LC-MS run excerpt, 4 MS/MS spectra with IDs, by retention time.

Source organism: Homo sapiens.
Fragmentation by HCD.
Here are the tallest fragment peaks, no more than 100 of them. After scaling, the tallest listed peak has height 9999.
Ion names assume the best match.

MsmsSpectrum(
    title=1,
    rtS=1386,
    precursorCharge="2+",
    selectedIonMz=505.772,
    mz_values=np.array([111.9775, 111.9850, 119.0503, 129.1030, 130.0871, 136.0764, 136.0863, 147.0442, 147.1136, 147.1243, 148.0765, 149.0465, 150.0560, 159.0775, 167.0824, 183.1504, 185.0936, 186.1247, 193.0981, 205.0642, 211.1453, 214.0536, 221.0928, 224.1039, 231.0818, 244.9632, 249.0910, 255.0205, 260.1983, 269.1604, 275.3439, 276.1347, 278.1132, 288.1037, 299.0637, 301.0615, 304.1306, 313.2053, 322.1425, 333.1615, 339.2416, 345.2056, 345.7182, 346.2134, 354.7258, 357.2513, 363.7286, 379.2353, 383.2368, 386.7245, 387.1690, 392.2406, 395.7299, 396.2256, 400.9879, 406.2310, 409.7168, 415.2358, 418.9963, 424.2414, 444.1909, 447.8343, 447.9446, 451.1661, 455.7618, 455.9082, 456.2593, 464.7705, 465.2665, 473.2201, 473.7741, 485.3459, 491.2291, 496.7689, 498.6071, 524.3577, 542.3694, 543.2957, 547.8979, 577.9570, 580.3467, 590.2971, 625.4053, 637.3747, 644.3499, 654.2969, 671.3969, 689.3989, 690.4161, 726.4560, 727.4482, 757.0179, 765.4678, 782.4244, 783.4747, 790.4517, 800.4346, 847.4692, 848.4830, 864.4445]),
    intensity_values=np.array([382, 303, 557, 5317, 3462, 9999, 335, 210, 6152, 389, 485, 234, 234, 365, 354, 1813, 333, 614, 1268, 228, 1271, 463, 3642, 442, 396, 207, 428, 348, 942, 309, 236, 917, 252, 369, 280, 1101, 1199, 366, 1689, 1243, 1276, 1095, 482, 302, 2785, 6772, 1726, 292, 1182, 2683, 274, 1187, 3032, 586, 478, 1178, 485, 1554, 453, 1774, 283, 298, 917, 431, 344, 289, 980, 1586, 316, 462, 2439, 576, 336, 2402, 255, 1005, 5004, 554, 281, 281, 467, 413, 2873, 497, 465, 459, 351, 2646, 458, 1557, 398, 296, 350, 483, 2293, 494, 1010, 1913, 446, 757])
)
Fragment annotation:
147.1136 y1
260.1983 y2
357.2513 y3
485.3459 y4
542.3694 y5
689.3989 y6
345.2056 y6^2+
790.4517 y7
395.7299 y7^2+
847.4692 y8
424.2414 y8^2+
221.0928 b2
322.1425 b3
654.2969 b6
129.1030 y1-H2O
130.0871 y1-NH3
339.2416 y3-H2O
625.4053 y6-CH4SO
313.2053 y6-CH4SO^2+
726.4560 y7-CH4SO
363.7286 y7-CH4SO^2+
386.7245 y7-H2O^2+
783.4747 y8-CH4SO
392.2406 y8-CH4SO^2+
415.2358 y8-H2O^2+
304.1306 b3-H2O
451.1661 b4-H2O
590.2971 b6-CH4SO
800.4346 b8-CH4SO
193.0981 a2
473.7741 prec-CH4SO^2+
496.7689 prec-H2O^2+
159.0775 GT internal
183.1504 PI-CO internal
186.1247 GK internal
205.0642 M[Oxidation]G internal
211.1453 PI internal
231.0818 TM[Oxidation]-H2O internal
249.0910 TM[Oxidation] internal
333.1615 M[Oxidation]GK internal
136.0764 immonium Y
Leading candidate: YGTM[Oxidation]GKPIK
ID confidence: 0.99

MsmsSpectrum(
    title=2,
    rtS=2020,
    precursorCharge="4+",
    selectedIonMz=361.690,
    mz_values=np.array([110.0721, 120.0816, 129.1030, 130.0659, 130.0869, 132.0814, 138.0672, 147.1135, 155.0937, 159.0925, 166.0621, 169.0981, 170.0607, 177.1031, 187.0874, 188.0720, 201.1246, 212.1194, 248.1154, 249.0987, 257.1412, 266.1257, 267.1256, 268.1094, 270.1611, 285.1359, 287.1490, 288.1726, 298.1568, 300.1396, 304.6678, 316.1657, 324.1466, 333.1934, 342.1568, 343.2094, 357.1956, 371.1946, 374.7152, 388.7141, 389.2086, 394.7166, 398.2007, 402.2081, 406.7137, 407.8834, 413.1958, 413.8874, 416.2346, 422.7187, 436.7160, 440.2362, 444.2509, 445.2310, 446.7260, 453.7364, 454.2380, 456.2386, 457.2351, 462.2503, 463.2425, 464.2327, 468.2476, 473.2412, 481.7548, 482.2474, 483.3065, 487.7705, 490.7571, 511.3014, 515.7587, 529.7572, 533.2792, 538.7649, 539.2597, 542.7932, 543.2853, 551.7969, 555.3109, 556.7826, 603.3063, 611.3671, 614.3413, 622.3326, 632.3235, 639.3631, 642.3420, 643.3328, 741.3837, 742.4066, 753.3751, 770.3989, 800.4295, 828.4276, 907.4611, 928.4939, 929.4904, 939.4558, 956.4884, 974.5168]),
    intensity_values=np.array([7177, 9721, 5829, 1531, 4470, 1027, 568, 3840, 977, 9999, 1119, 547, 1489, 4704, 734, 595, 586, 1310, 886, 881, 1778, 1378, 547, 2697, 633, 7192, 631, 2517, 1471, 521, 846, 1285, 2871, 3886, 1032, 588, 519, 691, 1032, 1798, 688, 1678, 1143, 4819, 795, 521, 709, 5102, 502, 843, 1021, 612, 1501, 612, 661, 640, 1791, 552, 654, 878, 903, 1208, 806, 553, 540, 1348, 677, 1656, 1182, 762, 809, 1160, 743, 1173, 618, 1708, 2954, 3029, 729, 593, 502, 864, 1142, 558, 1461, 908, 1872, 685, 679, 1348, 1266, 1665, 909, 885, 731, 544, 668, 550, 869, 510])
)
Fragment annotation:
147.1135 y1
333.1934 y2
464.2327 y3
632.3235 y5
394.7166 y6^2+
444.2509 y7^2+
974.5168 y8
487.7705 y8^2+
551.7969 y9^2+
413.8874 y10^3+
342.1568 b3
406.7137 b7^2+
490.7571 b9^2+
129.1030 y1-H2O
130.0869 y1-NH3
316.1657 y2-NH3
542.7932 y9-H2O^2+
543.2853 y9-NH3^2+
187.0874 b2-H2O
324.1466 b3-H2O
398.2007 b7-NH3^2+
446.7260 b8-NH3^2+
481.7548 b9-H2O^2+
482.2474 b9-NH3^2+
177.1031 a2
169.0981 PA internal
257.1412 FH-CO internal
266.1257 HQ internal
285.1359 FH internal
300.1396 PAM internal
343.2094 SVR internal
413.1958 FHQ internal
456.2386 RPAM internal
110.0721 immonium H
120.0816 immonium F
159.0925 immonium W
Leading candidate: GFHQSVRPAMWK
ID confidence: 0.99

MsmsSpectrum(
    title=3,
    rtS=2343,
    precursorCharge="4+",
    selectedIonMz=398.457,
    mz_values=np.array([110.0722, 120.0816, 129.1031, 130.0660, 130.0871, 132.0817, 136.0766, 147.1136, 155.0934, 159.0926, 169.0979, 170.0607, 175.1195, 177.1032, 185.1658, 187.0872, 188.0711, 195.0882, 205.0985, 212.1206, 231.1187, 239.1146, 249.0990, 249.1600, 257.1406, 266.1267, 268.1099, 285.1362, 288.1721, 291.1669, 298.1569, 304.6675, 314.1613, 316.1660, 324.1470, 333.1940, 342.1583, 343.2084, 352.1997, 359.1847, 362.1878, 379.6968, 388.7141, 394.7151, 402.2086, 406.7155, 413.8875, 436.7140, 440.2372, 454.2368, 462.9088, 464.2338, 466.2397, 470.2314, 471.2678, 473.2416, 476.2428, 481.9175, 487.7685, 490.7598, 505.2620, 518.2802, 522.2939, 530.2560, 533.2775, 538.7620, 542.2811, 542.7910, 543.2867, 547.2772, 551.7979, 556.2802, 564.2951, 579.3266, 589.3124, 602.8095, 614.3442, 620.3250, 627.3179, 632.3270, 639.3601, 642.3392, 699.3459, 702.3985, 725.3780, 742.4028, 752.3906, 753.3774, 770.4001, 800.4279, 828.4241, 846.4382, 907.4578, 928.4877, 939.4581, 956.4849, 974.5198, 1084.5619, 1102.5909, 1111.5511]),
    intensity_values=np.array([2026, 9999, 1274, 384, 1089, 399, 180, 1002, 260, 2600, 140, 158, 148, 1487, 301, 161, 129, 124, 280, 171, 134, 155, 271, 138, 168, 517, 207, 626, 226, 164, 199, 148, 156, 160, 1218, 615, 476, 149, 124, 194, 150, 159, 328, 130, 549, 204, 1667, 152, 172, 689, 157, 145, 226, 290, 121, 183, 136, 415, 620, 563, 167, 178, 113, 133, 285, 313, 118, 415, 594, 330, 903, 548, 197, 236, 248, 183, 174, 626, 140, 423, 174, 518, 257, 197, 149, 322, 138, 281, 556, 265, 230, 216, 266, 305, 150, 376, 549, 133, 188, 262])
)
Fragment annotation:
147.1136 y1
333.1940 y2
464.2338 y3
632.3270 y5
394.7151 y6^2+
974.5198 y8
487.7685 y8^2+
1102.5909 y9
551.7979 y9^2+
620.3250 y10^2+
413.8875 y10^3+
462.9088 y11^3+
481.9175 y12^3+
205.0985 b2
564.2951 b10^2+
129.1031 y1-H2O
130.0871 y1-NH3
316.1660 y2-NH3
542.7910 y9-H2O^2+
543.2867 y9-NH3^2+
187.0872 b2-H2O
177.1032 a2
169.0979 PA internal
257.1406 FH-CO internal
266.1267 HQ internal
285.1362 FH internal
342.1583 GFH internal
343.2084 SVR internal
471.2678 QSVR internal
110.0722 immonium H
120.0816 immonium F
159.0926 immonium W
Leading candidate: FGFHQSVRPAMWK
ID confidence: 0.99

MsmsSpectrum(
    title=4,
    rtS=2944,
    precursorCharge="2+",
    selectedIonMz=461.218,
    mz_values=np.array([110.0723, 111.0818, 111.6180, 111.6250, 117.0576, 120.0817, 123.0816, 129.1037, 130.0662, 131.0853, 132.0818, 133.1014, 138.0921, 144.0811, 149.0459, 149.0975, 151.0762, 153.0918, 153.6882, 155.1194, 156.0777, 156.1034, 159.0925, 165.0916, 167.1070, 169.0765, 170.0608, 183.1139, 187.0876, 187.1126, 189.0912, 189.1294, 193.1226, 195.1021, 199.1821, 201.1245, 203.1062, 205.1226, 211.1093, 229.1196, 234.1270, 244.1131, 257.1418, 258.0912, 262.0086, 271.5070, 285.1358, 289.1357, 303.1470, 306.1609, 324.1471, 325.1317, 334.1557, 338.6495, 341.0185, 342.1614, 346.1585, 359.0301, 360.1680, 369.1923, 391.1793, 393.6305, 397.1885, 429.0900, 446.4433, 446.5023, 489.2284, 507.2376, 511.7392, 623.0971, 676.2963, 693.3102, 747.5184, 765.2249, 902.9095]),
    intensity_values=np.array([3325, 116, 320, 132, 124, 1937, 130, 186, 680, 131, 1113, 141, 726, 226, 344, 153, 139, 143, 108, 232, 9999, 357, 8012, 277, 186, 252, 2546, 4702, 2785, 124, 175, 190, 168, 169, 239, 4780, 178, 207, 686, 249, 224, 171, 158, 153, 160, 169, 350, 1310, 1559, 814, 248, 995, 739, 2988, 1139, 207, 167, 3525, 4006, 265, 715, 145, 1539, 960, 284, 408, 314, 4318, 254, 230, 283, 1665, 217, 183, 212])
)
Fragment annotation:
156.0777 y1
303.1470 y2
360.1680 y3
507.2376 y4
229.1196 b2
285.1358 y2-H2O
489.2284 y4-H2O
211.1093 b2-H2O
397.1885 b3-H2O
201.1245 a2
306.1609 WF-CO internal
334.1557 WF internal
391.1793 WFG internal
110.0723 immonium H
120.0817 immonium F
159.0925 immonium W
Leading candidate: EVWFGFH
ID confidence: 0.98